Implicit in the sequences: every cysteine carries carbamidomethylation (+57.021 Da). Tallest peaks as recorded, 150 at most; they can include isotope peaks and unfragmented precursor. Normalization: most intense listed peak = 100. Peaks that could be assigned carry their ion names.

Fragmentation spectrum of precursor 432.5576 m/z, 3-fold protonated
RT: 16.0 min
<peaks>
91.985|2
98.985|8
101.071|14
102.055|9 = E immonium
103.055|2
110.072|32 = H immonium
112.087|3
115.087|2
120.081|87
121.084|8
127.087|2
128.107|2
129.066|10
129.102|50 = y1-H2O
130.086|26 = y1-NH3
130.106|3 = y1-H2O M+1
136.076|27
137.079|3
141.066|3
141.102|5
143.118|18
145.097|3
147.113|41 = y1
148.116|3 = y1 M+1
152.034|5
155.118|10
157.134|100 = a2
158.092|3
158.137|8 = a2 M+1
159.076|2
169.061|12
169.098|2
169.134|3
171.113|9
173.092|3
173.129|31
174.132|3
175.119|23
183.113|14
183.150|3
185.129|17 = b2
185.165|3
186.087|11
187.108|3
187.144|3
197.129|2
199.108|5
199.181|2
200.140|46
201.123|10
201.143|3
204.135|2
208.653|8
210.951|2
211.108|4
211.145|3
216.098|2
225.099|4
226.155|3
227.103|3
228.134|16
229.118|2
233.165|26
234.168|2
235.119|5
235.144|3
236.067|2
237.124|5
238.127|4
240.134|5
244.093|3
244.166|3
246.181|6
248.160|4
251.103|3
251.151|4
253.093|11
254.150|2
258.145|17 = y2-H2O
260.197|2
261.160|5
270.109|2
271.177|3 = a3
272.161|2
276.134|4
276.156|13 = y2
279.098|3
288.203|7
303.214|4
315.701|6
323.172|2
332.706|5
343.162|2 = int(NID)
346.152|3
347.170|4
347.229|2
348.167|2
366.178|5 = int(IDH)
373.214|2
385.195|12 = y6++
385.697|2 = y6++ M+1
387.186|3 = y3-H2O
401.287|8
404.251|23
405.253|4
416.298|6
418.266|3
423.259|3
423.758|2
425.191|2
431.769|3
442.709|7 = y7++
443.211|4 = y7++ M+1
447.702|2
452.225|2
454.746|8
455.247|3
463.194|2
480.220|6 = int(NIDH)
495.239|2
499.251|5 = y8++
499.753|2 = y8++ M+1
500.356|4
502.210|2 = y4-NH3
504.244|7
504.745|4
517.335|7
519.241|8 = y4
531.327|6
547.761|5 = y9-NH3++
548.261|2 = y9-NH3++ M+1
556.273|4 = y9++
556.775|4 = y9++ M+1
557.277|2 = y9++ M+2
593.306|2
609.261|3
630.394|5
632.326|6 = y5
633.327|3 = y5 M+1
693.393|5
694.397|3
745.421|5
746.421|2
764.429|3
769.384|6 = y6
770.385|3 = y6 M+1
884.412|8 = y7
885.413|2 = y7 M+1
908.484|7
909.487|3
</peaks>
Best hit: ALNIDHLNEEK, probability 0.99
Modified residues: none
Theoretical neutral mass: 1294.6517 Da
Share of listed intensity explained: 36%
Bond coverage: 8 of 10

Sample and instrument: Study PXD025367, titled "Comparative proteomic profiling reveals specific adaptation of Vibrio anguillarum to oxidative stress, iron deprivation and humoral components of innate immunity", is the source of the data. Sample conditions: organism: Vibrio anguillarum. Cleaved with trypsin. Spectra from Q Exactive, fragmentation method HCD.